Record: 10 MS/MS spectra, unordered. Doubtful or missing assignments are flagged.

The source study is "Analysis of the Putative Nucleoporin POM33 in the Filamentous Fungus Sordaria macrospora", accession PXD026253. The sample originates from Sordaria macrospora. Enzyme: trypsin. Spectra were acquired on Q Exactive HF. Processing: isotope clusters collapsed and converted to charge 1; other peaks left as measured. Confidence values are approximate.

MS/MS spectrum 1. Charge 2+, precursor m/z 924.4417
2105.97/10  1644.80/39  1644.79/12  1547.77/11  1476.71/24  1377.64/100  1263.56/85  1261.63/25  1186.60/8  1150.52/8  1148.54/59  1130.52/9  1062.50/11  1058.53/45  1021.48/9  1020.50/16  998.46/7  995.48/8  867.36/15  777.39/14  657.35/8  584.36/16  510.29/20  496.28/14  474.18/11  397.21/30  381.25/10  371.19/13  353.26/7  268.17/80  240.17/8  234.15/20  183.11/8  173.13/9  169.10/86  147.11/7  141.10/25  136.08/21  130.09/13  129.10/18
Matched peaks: 584.36: y5 | 1020.50: y8 | 1148.54: y9 | 1261.63: y10 | 474.18: b4 | 1130.52: y9-18
Assignment: TNEEILQC(+57.02)FEPVVNR
Estimated confidence: likely, 70%
Measured neutral mass: 1846.869 Da

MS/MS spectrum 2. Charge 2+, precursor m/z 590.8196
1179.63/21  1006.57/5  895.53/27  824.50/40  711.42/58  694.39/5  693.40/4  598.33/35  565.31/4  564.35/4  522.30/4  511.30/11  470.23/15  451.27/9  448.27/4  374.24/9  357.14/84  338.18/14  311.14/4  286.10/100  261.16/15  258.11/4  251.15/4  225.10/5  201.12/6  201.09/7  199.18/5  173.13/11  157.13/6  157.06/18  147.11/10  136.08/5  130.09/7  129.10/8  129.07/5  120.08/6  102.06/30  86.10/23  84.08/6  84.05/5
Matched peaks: 147.11: y1 | 261.16: y2 | 374.24: y3 | 511.30: y4 | 598.33: y5 | 711.42: y6 | 824.50: y7 | 895.53: y8 | 448.27: y8^2+ | 157.06: b2 | 286.10: b3 | 357.14: b4 | 470.23: b5 | 129.10: y1-18 | 130.09: y1-17 | 693.40: y6-18 | 694.39: y6-17 | 1006.57: y9-18 | 129.07: a2 | 258.11: a3 | 173.13: int. LS-28 | 201.09: int. AE | 201.12: int. LS | 225.10: int. SH | 251.15: int. HL | 338.18: int. LSH | 451.27: int. ILSH | 84.05: immonium E-18 | 84.08: immonium K-17 | 86.10: immonium L/I | 102.06: immonium E
Assignment: (+27.99)-GAEAILSHLNK
Estimated confidence: very likely, 90%
Chemical formula: C51H85N15O17
Measured neutral mass: 1179.625 Da

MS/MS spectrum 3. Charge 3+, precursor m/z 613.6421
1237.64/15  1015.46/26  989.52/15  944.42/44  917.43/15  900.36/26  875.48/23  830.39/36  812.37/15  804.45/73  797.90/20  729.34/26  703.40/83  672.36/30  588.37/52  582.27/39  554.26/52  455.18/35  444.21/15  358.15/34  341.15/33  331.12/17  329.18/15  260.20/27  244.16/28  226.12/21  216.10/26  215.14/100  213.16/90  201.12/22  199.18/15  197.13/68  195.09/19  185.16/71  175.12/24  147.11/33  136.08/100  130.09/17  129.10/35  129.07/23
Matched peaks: 147.11: y1 | 260.20: y2 | 244.16: y4^2+ | 588.37: y5 | 703.40: y6 | 804.45: y7 | 875.48: y8 | 989.52: y9 | 1237.64: y11 | 797.90: y14^2+ | 129.10: y1-18 | 130.09: y1-17 | 582.27: b5-18 | 729.34: b6-18 | 830.39: b7-18 | 944.42: b8-18 | 1015.46: b9-18 | 215.14: a2 | 195.09: int. GH | 216.10: int. TN | 329.18: int. TNL | 331.12: int. DTN | 358.15: int. YGH | 444.21: int. DTNL | 136.08: immonium Y
Assignment: EIYGHFTNATDTNLLK via the M+2 peak
Estimated confidence: near certain, 99%
Chemical formula: C82H125N21O27
Measured neutral mass: 1837.904 Da (M+2 peak)

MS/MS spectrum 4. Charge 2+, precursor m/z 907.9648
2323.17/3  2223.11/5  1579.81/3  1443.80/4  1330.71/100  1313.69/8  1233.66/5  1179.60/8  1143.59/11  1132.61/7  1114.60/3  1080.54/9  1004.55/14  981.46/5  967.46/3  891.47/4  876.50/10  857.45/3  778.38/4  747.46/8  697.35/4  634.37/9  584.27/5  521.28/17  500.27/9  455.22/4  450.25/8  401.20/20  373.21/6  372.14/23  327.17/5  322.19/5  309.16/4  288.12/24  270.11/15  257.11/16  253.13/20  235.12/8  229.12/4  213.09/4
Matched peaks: 322.19: y2 | 450.25: y3 | 521.28: y4 | 634.37: y5 | 747.46: y6 | 876.50: y7 | 1004.55: y8 | 1132.61: y9 | 1233.66: y10 | 1330.71: y11 | 1443.80: y12 | 257.11: b2 | 372.14: b3 | 1114.60: y9-18 | 1313.69: y11-17 | 229.12: a2 | 309.16: int. PTQ-18 | 327.17: int. PTQ | 455.22: int. PTQQ | 584.27: int. PTQQE | 697.35: int. PTQQEL
Assignment: (+27.99)-DLDLPTQQELLAQFR
Estimated confidence: very likely, 85%
Chemical formula: C80H127N21O27
Measured neutral mass: 1813.915 Da

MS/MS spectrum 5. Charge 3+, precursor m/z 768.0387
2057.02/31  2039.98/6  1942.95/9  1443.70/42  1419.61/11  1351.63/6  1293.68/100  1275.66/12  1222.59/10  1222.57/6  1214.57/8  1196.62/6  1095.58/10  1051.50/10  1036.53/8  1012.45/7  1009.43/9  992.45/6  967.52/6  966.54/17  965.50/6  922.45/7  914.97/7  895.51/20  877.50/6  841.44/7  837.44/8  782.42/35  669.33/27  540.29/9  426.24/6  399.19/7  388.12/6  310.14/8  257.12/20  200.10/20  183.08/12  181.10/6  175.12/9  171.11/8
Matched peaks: 426.24: y4 | 540.29: y5 | 669.33: y6 | 782.42: y7 | 895.51: y8 | 966.54: y9 | 1095.58: y10 | 1196.62: y11 | 1293.68: y12 | 200.10: b2 | 257.12: b3 | 1009.43: b9 | 1275.66: y12-18 | 183.08: b2-17 | 171.11: int. GL | 399.19: int. PTEA
Assignment: AQGLEEM(+15.99)SFPTEALIENHAAK
Estimated confidence: near certain, 99%
Chemical formula: C99H156N26O35S
Measured neutral mass: 2301.094 Da
Cleavage: one end was not made by the enzyme

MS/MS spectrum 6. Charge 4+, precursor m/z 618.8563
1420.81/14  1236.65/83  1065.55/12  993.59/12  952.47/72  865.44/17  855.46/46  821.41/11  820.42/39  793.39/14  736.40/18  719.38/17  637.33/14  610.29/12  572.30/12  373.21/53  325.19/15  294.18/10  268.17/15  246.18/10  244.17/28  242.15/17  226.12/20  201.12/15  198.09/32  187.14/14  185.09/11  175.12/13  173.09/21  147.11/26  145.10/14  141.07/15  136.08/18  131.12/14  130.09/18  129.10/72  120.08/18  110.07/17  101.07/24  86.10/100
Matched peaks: 147.11: y1 | 246.18: y2 | 855.46: y8 | 1420.81: y13 | 242.15: b2 | 129.10: y1-18 | 130.09: y1-17 | 325.19: int. PQV | 610.29: int. PPTNAE | 86.10: immonium L/I | 101.07: immonium Q
Assignment: LQQQTGGKPIPQVIKPPTNAEVK via the M+1 peak
Estimated confidence: toss-up, 60%
Measured neutral mass: 2471.396 Da (M+1 peak)

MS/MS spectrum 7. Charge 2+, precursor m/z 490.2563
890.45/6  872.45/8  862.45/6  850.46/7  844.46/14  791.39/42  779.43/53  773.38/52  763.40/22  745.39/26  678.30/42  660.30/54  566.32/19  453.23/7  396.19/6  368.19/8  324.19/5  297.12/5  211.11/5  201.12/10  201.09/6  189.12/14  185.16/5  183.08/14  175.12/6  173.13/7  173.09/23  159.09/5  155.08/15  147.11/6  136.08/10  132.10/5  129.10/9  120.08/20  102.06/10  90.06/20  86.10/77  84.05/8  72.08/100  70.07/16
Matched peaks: 90.06: y1 | 189.12: y2 | 453.23: y4 | 566.32: y5 | 779.43: y8 | 850.46: y9 | 201.09: b2 | 678.30: b7 | 791.39: b8 | 183.08: b2-18 | 297.12: b4-18 | 396.19: b5-18 | 660.30: b7-18 | 773.38: b8-18 | 872.45: b9-18 | 102.06: a1 | 173.09: a2 | 763.40: a8 | 72.08: immonium V | 84.05: immonium E-18 | 86.10: immonium L/I
Assignment: EAGGVIELVA with a sodium ion in place of a proton (+21.982 Da) (unlocalised)
Estimated confidence: very likely, 90%
Measured neutral mass: 978.498 Da

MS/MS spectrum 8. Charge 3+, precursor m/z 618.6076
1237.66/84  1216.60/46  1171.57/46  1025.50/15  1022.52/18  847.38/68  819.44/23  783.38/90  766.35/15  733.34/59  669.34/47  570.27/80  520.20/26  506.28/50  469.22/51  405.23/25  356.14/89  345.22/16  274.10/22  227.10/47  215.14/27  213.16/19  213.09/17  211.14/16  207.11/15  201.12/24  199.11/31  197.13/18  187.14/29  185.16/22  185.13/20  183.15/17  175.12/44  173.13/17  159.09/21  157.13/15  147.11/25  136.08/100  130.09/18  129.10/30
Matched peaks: 175.12: y1 | 469.22: y3 | 570.27: y4 | 733.34: y5 | 847.38: y6 | 274.10: b3 | 405.23: y3-64 | 506.28: y4-64 | 669.34: y5-64 | 783.38: y6-64 | 1025.50: y8-64 | 520.20: b5-18 | 356.14: int. PEE | 136.08: immonium Y
Assignment: SGETYPEEINYTFM(+15.99)R via the M+1 peak
Estimated confidence: very likely, 90%
Chemical formula: C81H117N19O29S
Measured neutral mass: 1852.801 Da (M+1 peak)

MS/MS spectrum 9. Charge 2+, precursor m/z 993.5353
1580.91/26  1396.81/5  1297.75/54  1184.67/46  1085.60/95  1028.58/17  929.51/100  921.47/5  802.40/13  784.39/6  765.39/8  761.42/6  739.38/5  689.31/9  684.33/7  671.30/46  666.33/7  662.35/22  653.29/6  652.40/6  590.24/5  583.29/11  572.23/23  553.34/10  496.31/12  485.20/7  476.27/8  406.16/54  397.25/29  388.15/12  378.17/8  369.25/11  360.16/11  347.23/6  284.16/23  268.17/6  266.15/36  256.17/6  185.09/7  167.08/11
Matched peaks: 347.23: y3 | 476.27: y4 | 662.35: y5 | 761.42: y6 | 929.51: y8 | 1028.58: y9 | 1085.60: y10 | 1184.67: y11 | 1297.75: y12 | 1396.81: y13 | 1580.91: y15 | 406.16: b3 | 590.24: b5 | 689.31: b6 | 802.40: b7 | 388.15: b3-18 | 485.20: b4-18 | 572.23: b5-18 | 671.30: b6-18 | 784.39: b7-18 | 378.17: a3 | 167.08: int. PS-18 | 185.09: int. PS | 256.17: int. VGV | 266.15: int. PSV-18 | 268.17: int. VPA | 284.16: int. PSV | 369.25: int. VLVG | 397.25: int. PSVL | 496.31: int. PSVLV | 553.34: int. PSVLVG | 583.29: int. PAVWE | 684.33: int. PAVWET
Assignment: (+27.99)-EFTPSVLVGVPAVWETVK
Estimated confidence: very likely, 85%
Chemical formula: C94H144N20O27
Measured neutral mass: 1985.056 Da

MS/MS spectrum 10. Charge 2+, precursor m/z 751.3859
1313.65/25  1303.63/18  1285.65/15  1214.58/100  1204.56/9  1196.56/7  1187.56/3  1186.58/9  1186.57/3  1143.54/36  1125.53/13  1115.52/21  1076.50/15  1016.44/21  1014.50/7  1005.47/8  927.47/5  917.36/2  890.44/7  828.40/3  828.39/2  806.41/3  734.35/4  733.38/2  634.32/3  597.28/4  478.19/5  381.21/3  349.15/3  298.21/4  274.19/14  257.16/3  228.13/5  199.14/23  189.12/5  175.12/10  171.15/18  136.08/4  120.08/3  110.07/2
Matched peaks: 189.12: y2 | 597.28: y6 | 890.44: y9 | 1005.47: y10 | 1076.50: y11 | 1204.56: y12 | 1303.63: y13 | 199.14: b2 | 298.21: b3 | 806.41: b8 | 1143.54: b11 | 1214.58: b12 | 1313.65: b13 | 1125.53: b11-18 | 1196.56: b12-18 | 171.15: a2 | 1186.58: a12 | 1285.65: a13 | 228.13: int. VQ | 110.07: immonium H
Assignment: VVVQADGHVSEAVVA, carrying a sodium ion in place of a proton (+21.982 Da) at an undetermined site
Estimated confidence: very likely, 90%
Measured neutral mass: 1500.757 Da